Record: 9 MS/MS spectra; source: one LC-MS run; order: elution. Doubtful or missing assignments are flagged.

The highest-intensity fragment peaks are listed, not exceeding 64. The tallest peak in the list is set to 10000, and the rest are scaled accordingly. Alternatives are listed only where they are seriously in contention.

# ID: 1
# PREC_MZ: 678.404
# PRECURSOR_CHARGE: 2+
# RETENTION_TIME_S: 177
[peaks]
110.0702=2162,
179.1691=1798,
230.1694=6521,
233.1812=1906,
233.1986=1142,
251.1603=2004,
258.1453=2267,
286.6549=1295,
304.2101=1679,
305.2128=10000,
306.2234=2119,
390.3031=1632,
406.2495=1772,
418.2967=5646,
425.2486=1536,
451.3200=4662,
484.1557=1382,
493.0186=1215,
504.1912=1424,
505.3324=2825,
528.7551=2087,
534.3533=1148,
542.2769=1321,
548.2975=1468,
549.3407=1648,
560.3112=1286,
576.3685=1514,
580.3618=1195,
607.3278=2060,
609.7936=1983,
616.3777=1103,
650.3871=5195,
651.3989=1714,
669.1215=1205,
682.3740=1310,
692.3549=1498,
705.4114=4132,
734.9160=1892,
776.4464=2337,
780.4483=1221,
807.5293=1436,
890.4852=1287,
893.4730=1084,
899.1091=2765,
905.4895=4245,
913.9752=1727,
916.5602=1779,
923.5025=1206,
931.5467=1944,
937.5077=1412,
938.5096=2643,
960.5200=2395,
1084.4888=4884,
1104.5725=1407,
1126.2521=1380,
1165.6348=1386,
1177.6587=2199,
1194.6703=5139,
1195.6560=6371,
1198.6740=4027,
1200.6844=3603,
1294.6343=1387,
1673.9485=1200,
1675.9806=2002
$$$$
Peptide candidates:
#1 [+304.2071]-LSAEAEK[+304.2071] (prob. 85%)
Chemical formula: C47[13C]14H104N10[15N]4O19 | Monoisotopic mass: 1354.7953 Da | Measured neutral mass: 1354.793 Da | Stretches of unproven order: none
Peaks accounted for: 305.2128 tag ion, 390.3031 a1, 418.2967 b1, 451.3200 y1, 505.3324 b2, 576.3685 b3, 580.3618 y2, 651.3989 y3, 705.4114 b4, 776.4464 b5, 780.4483 y4, 905.4895 b6, 938.5096 y6

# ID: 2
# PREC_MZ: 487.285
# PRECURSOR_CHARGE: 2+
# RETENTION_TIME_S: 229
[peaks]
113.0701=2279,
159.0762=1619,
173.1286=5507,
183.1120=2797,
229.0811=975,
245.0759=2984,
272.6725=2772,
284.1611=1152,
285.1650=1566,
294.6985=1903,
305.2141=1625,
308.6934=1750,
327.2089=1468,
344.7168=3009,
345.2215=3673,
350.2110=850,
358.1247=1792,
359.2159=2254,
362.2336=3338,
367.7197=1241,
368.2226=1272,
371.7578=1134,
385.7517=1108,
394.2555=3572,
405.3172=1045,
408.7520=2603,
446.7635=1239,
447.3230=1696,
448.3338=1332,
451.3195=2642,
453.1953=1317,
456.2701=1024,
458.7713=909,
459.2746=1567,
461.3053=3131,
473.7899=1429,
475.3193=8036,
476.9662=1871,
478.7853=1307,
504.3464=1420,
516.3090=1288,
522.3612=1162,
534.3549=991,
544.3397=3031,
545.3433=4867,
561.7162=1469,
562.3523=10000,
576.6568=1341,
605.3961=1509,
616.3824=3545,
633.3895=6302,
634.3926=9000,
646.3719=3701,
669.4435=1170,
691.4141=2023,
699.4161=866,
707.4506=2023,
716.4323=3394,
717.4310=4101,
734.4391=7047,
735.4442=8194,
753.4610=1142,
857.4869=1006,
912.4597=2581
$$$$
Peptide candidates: none found
Measured neutral mass: 972.555 Da

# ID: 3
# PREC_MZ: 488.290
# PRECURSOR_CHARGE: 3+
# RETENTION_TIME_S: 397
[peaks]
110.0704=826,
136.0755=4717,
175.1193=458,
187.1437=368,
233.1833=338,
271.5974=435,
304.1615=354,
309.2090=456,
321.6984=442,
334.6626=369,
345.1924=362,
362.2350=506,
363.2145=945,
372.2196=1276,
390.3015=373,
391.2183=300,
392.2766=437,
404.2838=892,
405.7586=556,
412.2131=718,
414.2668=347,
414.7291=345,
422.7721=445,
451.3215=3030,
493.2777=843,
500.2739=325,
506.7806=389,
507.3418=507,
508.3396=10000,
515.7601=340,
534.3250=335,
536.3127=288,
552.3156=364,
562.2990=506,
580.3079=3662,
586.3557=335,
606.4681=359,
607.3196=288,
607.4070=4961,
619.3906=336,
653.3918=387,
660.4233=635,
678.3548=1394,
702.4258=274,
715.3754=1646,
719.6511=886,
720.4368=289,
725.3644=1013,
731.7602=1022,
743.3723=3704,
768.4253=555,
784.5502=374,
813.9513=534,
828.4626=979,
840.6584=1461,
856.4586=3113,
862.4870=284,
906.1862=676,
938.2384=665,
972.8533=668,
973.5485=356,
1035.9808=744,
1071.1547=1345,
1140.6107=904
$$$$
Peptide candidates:
#1 [+304.2071]-GMSYIVGK[+304.2071] (prob. 95%)
Chemical formula: C54[13C]14H113N11[15N]4O17S | Monoisotopic mass: 1461.8511 Da | Measured neutral mass: 1461.848 Da | Stretches of unproven order: none
Peaks accounted for: 136.0755 imm Y, 362.2350 b1, 451.3215 y1, 493.2777 b2, 508.3396 y2, 552.3156 a3, 562.2990 b3-H2O, 580.3079 b3, 607.4070 y3, 715.3754 a4, 725.3644 b4-H2O, 743.3723 b4, 828.4626 a5, 856.4586 b5

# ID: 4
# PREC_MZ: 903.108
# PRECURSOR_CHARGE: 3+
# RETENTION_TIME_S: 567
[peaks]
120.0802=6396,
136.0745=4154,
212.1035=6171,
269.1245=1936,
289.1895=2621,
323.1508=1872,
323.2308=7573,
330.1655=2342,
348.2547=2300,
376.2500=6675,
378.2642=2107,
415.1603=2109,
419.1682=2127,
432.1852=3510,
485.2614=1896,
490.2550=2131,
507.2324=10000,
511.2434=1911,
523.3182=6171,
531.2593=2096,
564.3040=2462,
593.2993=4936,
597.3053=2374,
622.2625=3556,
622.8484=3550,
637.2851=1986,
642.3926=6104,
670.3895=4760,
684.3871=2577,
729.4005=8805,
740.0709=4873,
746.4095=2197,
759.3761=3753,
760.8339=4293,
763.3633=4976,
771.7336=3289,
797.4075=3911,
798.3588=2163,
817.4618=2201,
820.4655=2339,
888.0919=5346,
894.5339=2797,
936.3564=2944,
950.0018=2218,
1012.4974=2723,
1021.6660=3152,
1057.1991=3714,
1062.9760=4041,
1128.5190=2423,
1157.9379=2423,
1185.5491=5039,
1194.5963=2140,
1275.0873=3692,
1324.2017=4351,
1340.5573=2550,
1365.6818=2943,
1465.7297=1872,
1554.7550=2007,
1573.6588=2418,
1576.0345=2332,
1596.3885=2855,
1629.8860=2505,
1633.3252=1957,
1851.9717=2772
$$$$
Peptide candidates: unidentified
Measured neutral mass: 2706.302 Da

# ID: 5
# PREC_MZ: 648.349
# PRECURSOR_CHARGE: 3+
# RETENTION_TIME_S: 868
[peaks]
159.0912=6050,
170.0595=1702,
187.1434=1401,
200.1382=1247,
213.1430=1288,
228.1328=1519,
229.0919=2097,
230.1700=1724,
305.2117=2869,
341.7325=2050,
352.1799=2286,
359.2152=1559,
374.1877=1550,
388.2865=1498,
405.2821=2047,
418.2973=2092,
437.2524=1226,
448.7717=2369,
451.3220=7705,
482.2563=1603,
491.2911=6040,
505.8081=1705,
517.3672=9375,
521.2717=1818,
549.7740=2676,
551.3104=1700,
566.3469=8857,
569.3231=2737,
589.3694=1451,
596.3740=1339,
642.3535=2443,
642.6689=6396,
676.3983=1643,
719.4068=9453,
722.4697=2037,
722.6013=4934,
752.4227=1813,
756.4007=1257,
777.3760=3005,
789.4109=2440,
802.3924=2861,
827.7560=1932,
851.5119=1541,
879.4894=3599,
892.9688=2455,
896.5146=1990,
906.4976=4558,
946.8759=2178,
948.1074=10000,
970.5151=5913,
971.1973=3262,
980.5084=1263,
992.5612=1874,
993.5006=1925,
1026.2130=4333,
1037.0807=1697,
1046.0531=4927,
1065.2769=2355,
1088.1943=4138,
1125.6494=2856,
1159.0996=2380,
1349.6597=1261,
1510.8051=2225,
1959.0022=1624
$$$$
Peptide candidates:
#1 [+304.2071]-WLDMLNNWDK[+304.2071] (prob. 85%)
Chemical formula: C77[13C]14H137N17[15N]4O23S | Monoisotopic mass: 1942.0268 Da | Measured neutral mass: 1942.025 Da | Stretches of unproven order: L2-D3, M4-L5
Peaks accounted for: 159.0912 imm W, 305.2117 tag ion, 451.3220 y1, 491.2911 b1, 566.3469 y2, 642.3535 precursor-H2O^3, 642.6689 precursor-NH3^3, 719.4068 b3, 752.4227 y3, 980.5084 y5

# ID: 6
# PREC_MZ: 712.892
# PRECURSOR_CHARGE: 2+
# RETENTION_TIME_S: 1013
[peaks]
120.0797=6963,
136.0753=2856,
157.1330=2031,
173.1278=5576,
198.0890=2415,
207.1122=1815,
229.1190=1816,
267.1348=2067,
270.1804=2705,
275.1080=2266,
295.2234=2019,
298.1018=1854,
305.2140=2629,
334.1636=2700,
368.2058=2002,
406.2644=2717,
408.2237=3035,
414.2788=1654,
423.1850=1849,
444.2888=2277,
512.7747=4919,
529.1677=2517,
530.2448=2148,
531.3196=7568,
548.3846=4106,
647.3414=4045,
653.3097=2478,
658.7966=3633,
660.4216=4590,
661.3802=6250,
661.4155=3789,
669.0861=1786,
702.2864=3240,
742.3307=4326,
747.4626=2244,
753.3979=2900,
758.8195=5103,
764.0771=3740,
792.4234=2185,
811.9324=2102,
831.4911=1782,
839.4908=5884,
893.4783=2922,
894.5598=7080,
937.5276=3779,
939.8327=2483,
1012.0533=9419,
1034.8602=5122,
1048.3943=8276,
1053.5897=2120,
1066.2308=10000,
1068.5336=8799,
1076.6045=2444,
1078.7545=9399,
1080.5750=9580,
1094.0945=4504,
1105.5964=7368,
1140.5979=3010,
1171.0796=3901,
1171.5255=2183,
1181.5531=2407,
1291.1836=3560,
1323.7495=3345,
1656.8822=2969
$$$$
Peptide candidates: unassigned
Measured neutral mass: 1423.769 Da

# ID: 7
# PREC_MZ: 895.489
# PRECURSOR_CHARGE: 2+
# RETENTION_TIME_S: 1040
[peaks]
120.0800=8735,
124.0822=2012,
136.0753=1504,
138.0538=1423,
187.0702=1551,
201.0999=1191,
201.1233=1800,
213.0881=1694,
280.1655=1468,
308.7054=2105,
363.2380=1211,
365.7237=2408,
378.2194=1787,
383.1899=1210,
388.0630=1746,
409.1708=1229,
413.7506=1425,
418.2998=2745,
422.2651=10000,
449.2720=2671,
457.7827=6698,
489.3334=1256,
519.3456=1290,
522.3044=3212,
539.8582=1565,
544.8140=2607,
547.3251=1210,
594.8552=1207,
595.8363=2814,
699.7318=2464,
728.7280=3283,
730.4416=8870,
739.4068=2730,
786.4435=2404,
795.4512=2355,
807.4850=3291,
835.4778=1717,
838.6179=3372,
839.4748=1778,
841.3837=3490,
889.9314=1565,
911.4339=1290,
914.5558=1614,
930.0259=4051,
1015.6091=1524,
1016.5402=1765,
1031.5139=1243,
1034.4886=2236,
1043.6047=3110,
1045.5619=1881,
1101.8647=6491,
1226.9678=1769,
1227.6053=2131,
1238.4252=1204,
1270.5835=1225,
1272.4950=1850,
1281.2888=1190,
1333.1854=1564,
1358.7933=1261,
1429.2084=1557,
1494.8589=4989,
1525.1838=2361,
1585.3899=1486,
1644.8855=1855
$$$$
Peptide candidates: none found
Measured neutral mass: 1788.963 Da

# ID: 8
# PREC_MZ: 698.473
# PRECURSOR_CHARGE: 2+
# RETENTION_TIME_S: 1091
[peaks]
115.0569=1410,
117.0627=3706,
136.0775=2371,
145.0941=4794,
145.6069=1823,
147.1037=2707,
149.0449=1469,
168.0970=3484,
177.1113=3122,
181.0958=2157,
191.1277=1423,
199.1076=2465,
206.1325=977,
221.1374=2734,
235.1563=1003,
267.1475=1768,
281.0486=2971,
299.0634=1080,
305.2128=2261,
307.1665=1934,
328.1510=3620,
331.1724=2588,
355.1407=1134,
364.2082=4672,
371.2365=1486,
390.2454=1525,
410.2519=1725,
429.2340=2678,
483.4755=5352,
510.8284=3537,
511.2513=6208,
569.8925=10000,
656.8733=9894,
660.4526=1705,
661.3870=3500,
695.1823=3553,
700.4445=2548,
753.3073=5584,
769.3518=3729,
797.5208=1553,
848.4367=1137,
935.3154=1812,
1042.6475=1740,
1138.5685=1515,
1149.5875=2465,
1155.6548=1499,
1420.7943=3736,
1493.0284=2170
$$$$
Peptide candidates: unassigned
Measured neutral mass: 1394.931 Da

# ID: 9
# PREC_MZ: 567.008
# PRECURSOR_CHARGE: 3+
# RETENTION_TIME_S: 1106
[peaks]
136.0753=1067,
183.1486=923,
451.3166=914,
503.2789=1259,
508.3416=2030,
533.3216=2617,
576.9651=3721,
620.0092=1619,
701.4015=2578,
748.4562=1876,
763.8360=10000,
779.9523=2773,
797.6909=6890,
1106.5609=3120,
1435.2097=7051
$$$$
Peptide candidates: unassigned
Measured neutral mass: 1698.002 Da

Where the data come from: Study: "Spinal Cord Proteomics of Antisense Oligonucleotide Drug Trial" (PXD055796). The sample analysed here came from Homo sapiens. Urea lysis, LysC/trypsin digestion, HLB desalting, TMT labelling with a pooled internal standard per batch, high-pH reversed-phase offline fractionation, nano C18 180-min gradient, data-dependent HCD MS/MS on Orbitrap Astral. Conditions of this sample: run type: fraction series; material: spinal cord tissue; extract: high-pH reversed-phase peptide fraction; fraction: 23. Cleavage enzyme: trypsin. Instrument: Orbitrap Astral (fragmentation by HCD).